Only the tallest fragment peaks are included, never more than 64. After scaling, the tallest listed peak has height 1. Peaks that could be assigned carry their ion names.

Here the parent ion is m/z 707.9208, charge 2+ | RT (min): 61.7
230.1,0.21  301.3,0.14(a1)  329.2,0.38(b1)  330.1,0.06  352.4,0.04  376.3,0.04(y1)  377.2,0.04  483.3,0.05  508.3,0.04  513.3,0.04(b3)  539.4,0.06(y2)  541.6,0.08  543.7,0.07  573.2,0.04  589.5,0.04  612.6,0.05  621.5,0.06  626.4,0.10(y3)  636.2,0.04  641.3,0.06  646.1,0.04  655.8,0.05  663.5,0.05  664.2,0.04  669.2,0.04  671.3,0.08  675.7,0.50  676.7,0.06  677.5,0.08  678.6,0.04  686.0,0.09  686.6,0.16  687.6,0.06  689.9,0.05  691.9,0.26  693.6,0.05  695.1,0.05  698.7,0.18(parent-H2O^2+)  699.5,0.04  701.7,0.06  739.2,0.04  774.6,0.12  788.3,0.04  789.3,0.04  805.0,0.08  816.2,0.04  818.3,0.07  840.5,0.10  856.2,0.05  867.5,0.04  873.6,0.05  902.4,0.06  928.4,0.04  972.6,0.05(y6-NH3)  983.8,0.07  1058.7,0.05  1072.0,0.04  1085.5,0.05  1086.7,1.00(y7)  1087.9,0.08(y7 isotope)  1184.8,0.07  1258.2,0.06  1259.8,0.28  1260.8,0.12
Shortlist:
- [TMT6plex]-VPSYLSYK[TMT6plex] 0.99
Precursor error: -0.2 ppm; Cleavages seen: 5 of 7; Source protein: Frizzled-2 (FZD2, Q14332); Precursor neutral mass: 1413.827 Da; Stretches of unproven order: P2-S3, Y4-L5

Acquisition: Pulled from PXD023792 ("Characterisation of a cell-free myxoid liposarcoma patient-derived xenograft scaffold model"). The sample was sourced from Homo sapiens. Protein digestion was performed with trypsin. Instrument: Orbitrap Fusion, CID. Fragments were measured at unit resolution, so match them within 0.5 m/z.